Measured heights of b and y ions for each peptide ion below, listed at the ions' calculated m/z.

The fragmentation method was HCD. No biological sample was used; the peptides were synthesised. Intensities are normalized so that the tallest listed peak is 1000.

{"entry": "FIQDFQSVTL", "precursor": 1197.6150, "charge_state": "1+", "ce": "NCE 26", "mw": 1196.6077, "mass": [261.160, 389.218, 504.245, 547.309, 651.314, 694.377, 779.372, 809.404, 866.404, 937.463, 965.473, 1066.520], "i": [143, 418, 829, 280, 1000, 133, 944, 37, 759, 335, 667, 411], "assignment": ["b2", "b3", "b4", "y5", "b5", "y6", "b6", "y7", "b7", "y8", "b8", "b9"]}

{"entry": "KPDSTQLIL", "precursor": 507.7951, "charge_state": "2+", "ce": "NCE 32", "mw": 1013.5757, "mass": [132.102, 226.155, 245.186, 329.164, 341.182, 385.706, 428.214, 529.262, 657.320, 770.404, 883.488], "i": [128, 13, 107, 70, 13, 17, 8, 48, 601, 1000, 123], "assignment": ["y1", "b2", "y2", "b6^2", "b3", "b7^2", "b4", "b5", "b6", "b7", "b8"]}

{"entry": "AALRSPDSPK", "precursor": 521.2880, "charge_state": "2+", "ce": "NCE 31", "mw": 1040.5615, "mass": [143.081, 147.113, 244.166, 331.198, 356.193, 399.709, 412.267, 448.235, 450.251, 485.769, 499.299, 543.277, 630.309, 711.378, 786.410, 798.410, 899.495], "i": [59, 112, 570, 634, 11, 54, 62, 42, 39, 40, 44, 46, 84, 1000, 31, 855, 43], "assignment": ["b2", "y1", "y2", "y3", "b7^2", "b8^2", "b4", "b9^2", "y8^2", "y9^2", "b5", "y5", "y6", "b7", "y7", "b8", "y8"]}

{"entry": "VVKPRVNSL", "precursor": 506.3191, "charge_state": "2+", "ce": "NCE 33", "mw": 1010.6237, "mass": [132.102, 199.144, 219.134, 343.203, 397.256, 407.251, 440.772, 456.785, 580.393, 588.346, 685.399, 793.504, 813.494, 880.536, 912.562], "i": [20, 85, 22, 11, 12, 222, 9, 51, 7, 16, 1000, 22, 523, 14, 77], "assignment": ["y1", "b2", "y2", "y6^2", "b7^2", "y7^2", "b8^2", "y8^2", "b5", "y5", "y6", "b7", "y7", "b8", "y8"]}

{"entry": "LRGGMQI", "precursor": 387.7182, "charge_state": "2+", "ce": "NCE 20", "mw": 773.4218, "mass": [132.102, 258.142, 260.160, 270.192, 322.171, 331.176, 384.235, 515.276, 643.334, 661.345], "i": [434, 48, 42, 43, 391, 10, 26, 822, 1000, 43], "assignment": ["y1", "b5^2", "y2", "b2", "b6^2", "y6^2", "b4", "b5", "b6", "y6"]}

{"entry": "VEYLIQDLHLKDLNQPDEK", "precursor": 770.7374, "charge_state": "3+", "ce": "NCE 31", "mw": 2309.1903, "mass": [147.113, 229.118, 276.155, 392.182, 488.235, 505.266, 600.317, 616.294, 668.846, 725.388, 730.337, 782.902, 843.421, 846.931, 903.473, 958.448, 960.015, 960.515, 1041.547, 1086.543, 1106.068, 1199.627, 1336.686, 1449.770], "i": [96, 1000, 243, 492, 449, 174, 35, 44, 131, 194, 75, 175, 125, 386, 905, 119, 537, 487, 899, 114, 194, 90, 79, 41], "assignment": ["y1", "b2", "y2", "b3", "y4", "b4", "y10^2", "y5", "y11^2", "y12^2", "y6", "y13^2", "y7", "y14^2", "y15^2", "y8", "y16^2", "b16^2", "y17^2", "y9", "y18^2", "y10", "y11", "y12"]}

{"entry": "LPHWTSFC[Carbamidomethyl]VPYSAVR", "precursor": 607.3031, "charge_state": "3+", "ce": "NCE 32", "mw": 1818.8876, "mass": [175.119, 211.144, 274.187, 345.224, 346.690, 348.203, 361.685, 396.224, 432.257, 435.219, 515.234, 534.282, 595.320, 613.295, 635.330, 692.373, 722.362, 738.342, 791.441, 823.395, 869.430, 951.472, 1029.461, 1128.530], "i": [52, 6, 6, 22, 266, 19, 3, 7, 146, 11, 13, 20, 149, 3, 21, 1000, 26, 16, 53, 8, 56, 19, 86, 35], "assignment": ["y1", "b2", "y2", "y3", "y6^2", "b3", "b6^2", "y7^2", "y4", "b7^2", "b8^2", "b4", "y5", "b10^2", "b5", "y6", "b6", "b12^2", "y7", "b14^2", "b7", "y8", "b8", "b9"]}

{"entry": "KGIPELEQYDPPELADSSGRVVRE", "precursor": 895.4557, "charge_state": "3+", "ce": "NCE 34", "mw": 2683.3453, "mass": [148.060, 186.124, 299.208, 304.162, 396.261, 401.730, 403.230, 445.246, 502.298, 502.760, 525.303, 538.278, 594.820, 638.387, 659.341, 707.868, 748.867, 756.394, 767.430, 805.409, 813.908, 889.485, 959.469, 1023.990, 1058.552, 1075.549, 1080.532, 1145.053, 1173.579, 1188.633, 1193.580, 1278.632, 1414.729, 1496.727, 1511.781], "i": [3, 32, 121, 5, 5, 2, 6, 74, 8, 2, 20, 5, 33, 17, 11, 41, 19, 1000, 17, 4, 22, 38, 18, 15, 11, 3, 13, 8, 31, 4, 31, 4, 2, 2, 9], "assignment": ["y1", "b2", "b3", "y2", "b4", "y7^2", "y3", "y8^2", "y4", "y9^2", "b5", "y10^2", "y11^2", "b6", "y12^2", "y13^2", "b13^2", "y14^2", "b7", "b14^2", "y15^2", "y8", "y17^2", "y18^2", "b9", "y10", "y19^2", "y20^2", "b10", "y11", "y21^2", "y23^2", "y13", "b13", "y14"]}